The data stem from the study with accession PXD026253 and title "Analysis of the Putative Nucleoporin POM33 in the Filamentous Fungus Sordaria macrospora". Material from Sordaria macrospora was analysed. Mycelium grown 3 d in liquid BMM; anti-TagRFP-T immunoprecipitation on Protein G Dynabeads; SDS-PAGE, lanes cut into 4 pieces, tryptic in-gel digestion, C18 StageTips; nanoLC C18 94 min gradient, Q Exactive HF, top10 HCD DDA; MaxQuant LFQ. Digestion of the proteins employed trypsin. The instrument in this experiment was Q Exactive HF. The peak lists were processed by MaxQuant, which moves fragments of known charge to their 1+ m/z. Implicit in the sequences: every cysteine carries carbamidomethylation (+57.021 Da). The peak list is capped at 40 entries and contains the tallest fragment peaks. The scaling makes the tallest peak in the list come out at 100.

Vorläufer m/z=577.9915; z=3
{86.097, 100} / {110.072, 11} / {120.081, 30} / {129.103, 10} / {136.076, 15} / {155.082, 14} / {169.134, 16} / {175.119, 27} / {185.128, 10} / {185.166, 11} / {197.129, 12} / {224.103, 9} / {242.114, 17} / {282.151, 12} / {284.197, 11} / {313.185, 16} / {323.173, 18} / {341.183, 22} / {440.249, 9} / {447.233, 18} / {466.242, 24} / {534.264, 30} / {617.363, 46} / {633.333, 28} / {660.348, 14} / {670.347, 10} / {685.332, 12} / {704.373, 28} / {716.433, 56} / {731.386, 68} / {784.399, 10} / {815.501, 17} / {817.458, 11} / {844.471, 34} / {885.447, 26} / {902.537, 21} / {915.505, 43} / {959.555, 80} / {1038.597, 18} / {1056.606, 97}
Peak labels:
86.097  Imm-L/I
731.386  b8
915.505  b10
844.471  b9
534.264  y6
633.333  y7
704.373  y8
175.119  y1
466.242  b5
447.233  y5
660.348  b7
282.151  b6++
284.197  internal LAV
110.072  Imm-H
817.458  y9
185.128  internal AL
Match: HSGALPPAIALAVSGGASR - fairly confident
Modifications: none; Calculated mass: 1730.9428 Da; Intensity explained: 44%; Bonds covered: 11 of 18; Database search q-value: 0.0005; Taxon: Sordaria macrospora; Order taken from the database: H1-L5, G15-S18